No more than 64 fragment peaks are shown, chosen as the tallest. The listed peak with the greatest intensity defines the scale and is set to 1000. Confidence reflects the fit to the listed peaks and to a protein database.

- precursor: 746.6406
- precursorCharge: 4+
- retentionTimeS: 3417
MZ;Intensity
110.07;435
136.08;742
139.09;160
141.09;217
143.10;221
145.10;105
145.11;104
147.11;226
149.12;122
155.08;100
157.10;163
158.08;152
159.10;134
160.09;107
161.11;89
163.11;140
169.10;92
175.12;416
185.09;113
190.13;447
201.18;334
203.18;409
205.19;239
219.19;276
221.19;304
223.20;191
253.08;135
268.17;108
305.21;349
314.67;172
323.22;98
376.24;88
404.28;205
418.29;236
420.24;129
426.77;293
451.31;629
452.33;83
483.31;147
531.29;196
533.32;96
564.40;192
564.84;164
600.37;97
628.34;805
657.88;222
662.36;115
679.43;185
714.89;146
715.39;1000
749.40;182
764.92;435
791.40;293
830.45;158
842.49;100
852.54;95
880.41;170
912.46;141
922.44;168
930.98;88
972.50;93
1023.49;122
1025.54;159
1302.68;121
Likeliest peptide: [+304.2054]-K[+304.2054]DLYAN[+0.9840]NVMSGGTTMYPGIADR (confidence 65%); alternatively [+304.2054]-K[+304.2054]DLYANNVMSGGTTMYPGIADR selected as M+1 (confidence 15%); alternatively [+304.2054]-K[+304.2054]DLYANN[+0.9840]VMSGGTTMYPGIADR (confidence 10%)
The extra dalton could be deamidation or an isotope peak.
Measured neutral mass: 2982.533 Da
Marked peaks for the leading candidate:
175.12,y1
531.29,y5
628.34,y6
314.67,y6(2+)
791.40,y7
922.44,y8
1023.49,y9
852.54,b2
426.77,b2(2+)
483.31,b3(2+)
564.84,b4(2+)
600.37,b5(2+)
657.88,b6(2+)
714.89,b7(2+)
972.50,b13-NH3(2+)
268.17,internal PGI
136.08,imm(Y)

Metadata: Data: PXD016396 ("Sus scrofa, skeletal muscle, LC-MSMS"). Derived from Sus scrofa domesticus. Sample conditions: run type: fraction series; strain: Duroc x Landrace x Large White crossbred; material: longissimus dorsi skeletal muscle; multiplexed diets: control (1.31% lysine), lysine deficiency (0.83% lysine), lysine rescue, pooled reference; fraction: 14. Proteins were subjected to digestion with trypsin. Fragmentation by HCD; spectra measured on Orbitrap Fusion.